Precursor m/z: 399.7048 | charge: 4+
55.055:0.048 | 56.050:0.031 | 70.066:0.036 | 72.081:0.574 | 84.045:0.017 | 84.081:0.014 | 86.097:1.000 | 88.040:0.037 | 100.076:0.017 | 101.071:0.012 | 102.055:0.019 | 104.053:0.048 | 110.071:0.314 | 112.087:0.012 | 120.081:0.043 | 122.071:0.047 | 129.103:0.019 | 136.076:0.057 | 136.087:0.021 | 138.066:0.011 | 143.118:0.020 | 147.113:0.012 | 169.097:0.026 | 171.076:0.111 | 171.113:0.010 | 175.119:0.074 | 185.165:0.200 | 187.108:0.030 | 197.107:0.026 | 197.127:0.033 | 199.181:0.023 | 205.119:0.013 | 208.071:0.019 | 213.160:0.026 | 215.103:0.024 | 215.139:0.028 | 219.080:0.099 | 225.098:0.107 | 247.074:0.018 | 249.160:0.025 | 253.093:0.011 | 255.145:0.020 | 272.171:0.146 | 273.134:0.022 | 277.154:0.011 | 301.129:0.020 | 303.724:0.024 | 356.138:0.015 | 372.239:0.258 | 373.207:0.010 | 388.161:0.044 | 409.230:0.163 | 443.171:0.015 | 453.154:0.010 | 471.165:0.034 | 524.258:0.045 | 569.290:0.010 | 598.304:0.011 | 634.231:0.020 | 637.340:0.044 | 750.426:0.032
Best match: LVDMSHYLLDHPR (confident)
Modifications: none | Elemental formula: C71H110N20O20S | Theoretical neutral mass: 1594.7926 Da | Error: -1.6 ppm | Matched intensity: 78% | Cleavages seen: 8 of 12 | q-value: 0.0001 | Measured neutral mass: 1594.790 Da | Stretches of unproven order: L1-V2, D3-M4, S5-Y7
Peak annotations: 70.066 P immonium, 72.081 V immonium, 86.097 L/I immonium, 88.040 D immonium, 104.053 M immonium, 110.071 H immonium, 112.087 R-NH3 immonium, 136.076 Y immonium, 175.119 y1, 185.165 a2, 187.108 int. VD-CO, 205.119 y3^2, 213.160 b2, 215.103 int. VD, 219.080 int. MS, 225.098 int. SH, 247.074 int. DM, 249.160 int. YL-CO, 253.093 int. DH, 255.145 y2-NH3, 272.171 y2, 273.134 int. HY-CO, 277.154 int. YL, 301.129 int. HY, 356.138 int. MSH, 388.161 int. SHY, 409.230 y3, 471.165 int. DMSH, 524.258 y4, 569.290 y9^2, 637.340 y5, 750.426 y6

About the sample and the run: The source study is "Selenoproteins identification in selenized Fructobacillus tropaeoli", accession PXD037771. The sample material stems from Fructobacillus tropaeoli. Cell-free extract separated by SEC (Superdex 200) with ICP-MS detection of Se; main peak collected, reduced (DTT), alkylated (iodoacetamide), trypsin digested on filter; nanoLC C18 90 min gradient, Q Exactive HF MS/MS. The proteins were cleaved with trypsin. Recorded with HCD fragmentation (instrument: Q Exactive HF).